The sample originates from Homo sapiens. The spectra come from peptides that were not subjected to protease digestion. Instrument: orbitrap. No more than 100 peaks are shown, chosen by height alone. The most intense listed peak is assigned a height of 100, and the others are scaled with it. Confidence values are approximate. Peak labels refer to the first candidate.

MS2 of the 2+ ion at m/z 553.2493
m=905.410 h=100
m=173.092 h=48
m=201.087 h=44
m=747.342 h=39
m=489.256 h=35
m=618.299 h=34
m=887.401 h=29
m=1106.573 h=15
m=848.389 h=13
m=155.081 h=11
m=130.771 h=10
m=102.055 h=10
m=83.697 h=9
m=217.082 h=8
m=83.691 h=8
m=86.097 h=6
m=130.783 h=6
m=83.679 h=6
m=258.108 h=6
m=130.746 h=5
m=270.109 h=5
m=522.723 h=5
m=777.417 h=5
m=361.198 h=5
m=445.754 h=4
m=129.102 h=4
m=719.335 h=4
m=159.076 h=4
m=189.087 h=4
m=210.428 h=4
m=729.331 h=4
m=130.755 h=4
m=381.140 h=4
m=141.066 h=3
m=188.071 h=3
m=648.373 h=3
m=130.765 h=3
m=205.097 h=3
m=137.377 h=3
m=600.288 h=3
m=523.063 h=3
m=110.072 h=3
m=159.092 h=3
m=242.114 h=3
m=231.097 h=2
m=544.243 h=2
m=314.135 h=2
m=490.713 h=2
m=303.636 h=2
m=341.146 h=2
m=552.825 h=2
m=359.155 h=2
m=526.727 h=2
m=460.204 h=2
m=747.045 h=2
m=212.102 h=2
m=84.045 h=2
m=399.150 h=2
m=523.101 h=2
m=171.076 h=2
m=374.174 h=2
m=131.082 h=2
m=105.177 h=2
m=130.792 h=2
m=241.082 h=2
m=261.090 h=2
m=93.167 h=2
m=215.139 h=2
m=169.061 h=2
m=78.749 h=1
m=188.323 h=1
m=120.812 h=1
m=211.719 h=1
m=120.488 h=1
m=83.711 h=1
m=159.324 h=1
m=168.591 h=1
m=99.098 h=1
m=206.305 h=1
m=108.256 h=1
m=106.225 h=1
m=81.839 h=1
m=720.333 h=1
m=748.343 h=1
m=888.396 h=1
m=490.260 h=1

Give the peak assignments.
y1 +W	205.097
y2 +R	361.198
y4 +GA	489.256
y5 +E	618.299
y6 +E	747.342
y6(2+)	374.174
y7 +T	848.389
y8 +G	905.410
b2 +AE	201.087
b3 +G	258.108
b4 +T	359.155
y5-H2O	600.288
y6-H2O	729.331
y8-H2O	887.401
b4-H2O	341.146
a2	173.092
precursor-H2O(2+)	544.243
int. GT-CO	131.082
int. GT-H2O	141.066
int. GT	159.076
int. TE	231.097
imm. E-H2O	84.045
imm. E	102.055
imm. W	159.092
y4 M+1	490.260
y6 M+1	748.343

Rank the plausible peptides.
AEGTEEGARW
How sure: firm

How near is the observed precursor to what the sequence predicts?
The error is +0.4 ppm relative to the theoretical m/z of 553.2491.